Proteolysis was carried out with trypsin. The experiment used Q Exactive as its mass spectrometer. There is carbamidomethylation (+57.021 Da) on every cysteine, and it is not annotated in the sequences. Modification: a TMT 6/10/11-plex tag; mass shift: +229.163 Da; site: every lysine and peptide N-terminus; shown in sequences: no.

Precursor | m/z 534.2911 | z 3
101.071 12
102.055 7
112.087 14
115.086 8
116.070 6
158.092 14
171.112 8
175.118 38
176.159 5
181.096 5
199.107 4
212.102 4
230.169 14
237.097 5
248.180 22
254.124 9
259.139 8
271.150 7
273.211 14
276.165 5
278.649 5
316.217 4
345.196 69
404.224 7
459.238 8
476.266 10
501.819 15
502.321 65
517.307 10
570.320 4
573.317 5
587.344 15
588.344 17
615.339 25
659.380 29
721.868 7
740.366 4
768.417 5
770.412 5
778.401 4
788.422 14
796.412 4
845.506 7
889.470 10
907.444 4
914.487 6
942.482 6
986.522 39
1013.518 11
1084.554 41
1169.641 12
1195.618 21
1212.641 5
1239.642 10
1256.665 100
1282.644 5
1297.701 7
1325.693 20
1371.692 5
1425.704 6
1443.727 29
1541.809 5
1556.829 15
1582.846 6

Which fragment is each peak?
y(11)	1256.665
b(1)	345.196
b(8)	1084.554
y(9)	986.522
y(1)	175.118
y(6)	659.380
b(3)	615.339
b(10)	1325.693
y(5)	588.344
a(3)	587.344
whole tag	230.169
R-NH3 immonium	112.087
y(7)	788.422
y(1)-NH3	158.092
Q immonium	101.071
b(7)	1013.518
y(4)	517.307
y(8)	889.470
y(11)-NH3	1239.642
b(2)	459.238
y(2)-NH3	259.139
internal PT-CO	171.112
E immonium	102.055
a(10)	1297.701
internal NR	271.150
y(3)	404.224
b(6)	942.482
a(6)	914.487
y(2)	276.165
internal PT-H2O	181.096
y(7)-H2O	770.412
internal PT	199.107
b(5)-NH3	796.412

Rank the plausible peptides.
N[+0.9840]NRPTEAALQTR (firm)

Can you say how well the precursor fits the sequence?
Calculated m/z: 534.2917; error: -1.1 ppm.

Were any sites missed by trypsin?
The peptide contains none.

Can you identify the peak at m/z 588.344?
The peak at m/z 588.344 belongs to y(5), i.e. the last 5 residues (ALQTR), charge 1+.